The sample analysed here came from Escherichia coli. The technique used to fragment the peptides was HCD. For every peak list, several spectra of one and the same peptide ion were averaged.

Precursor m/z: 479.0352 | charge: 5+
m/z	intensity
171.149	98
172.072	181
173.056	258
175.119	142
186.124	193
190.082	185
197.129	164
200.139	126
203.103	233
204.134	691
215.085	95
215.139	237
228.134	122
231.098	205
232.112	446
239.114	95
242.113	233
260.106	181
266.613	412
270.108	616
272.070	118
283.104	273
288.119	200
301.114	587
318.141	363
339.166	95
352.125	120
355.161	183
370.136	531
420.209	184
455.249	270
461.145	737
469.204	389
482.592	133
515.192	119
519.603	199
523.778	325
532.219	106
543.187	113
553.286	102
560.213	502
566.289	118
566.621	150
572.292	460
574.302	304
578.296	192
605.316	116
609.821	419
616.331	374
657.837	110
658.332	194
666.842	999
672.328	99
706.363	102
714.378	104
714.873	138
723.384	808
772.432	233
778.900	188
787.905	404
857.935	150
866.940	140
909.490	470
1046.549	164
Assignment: DGQC(+57.02)VVGTELNATHHRPVSEGK, probability 99%
Calculated monoisotopic mass: 2390.1397 Da
Explained intensity: 71%
Protein: Proofreading thioesterase EntH (entH, P0A8Y8)
Residues: 76-97
Species: Escherichia coli
Order taken from the database: D1-G2, G7-T8, P17-V18, S19-E20, G21-K22
Peak labels:
171.149	98	n/a
172.072	181	n/a
173.056	258	b2+
175.119	142	n/a
186.124	193	y2-H2O+
190.082	185	n/a
197.129	164	internal PV
200.139	126	internal LN-CO
203.103	233	internal TE-CO
204.134	691	y2+
215.085	95	n/a
215.139	237	n/a
228.134	122	internal LN
231.098	205	internal TE
232.112	446	internal C(+57.02)V-CO
239.114	95	internal TH
242.113	233	n/a
260.106	181	internal C(+57.02)V
266.613	412	n/a
270.108	616	internal GTE-H2O
272.070	118	n/a
283.104	273	b3-H2O+
288.119	200	internal GTE
301.114	587	b3+
318.141	363	n/a
339.166	95	n/a
352.125	120	n/a
355.161	183	n/a
370.136	531	n/a
420.209	184	y4+
455.249	270	y8++
461.145	737	b4+
469.204	389	n/a
482.592	133	y13+++
515.192	119	n/a
519.603	199	n/a
523.778	325	y9++
532.219	106	a5+
543.187	113	b5-NH3+
553.286	102	n/a
560.213	502	b5+
566.289	118	n/a
566.621	150	n/a
572.292	460	n/a
574.302	304	y10++
578.296	192	y16+++
605.316	116	n/a
609.821	419	y11++
616.331	374	y6+
657.837	110	y12-H2O++
658.332	194	y12-NH3++
666.842	999	y12++
672.328	99	n/a
706.363	102	n/a
714.378	104	y13-H2O++
714.873	138	y13-NH3++
723.384	808	y13++
772.432	233	y7+
778.900	188	y14-H2O++
787.905	404	y14++
857.935	150	y16-H2O++
866.940	140	y16++
909.490	470	y8+
1046.549	164	y9+